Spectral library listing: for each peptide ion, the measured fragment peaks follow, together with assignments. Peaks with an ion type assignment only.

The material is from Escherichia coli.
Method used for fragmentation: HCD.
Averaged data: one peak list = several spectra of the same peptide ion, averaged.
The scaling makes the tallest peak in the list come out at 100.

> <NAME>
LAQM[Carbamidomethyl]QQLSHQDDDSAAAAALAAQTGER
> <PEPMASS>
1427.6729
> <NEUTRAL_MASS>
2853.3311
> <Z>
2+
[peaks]
[101.071 46] imm. Q
[110.071 49] imm. H
[175.119 80] y1
[185.128 18] b2
[313.186 17] b3
[344.156 10] y3-NH3
[361.182 19] y3
[462.230 49] y4
[573.260 17] y5-NH3
[661.325 90] y6
[732.362 86] y7
[845.444 55] y8
[916.483 66] y9
[987.519 45] y10
[1058.555 30] y11
[1129.589 49] y12
[1200.629 22] y13
[1287.663 100] y14
[1402.684 40] y15
[1517.710 22] y16
[1632.734 41] y17
[1984.882 15] y20
Match confidence: 95%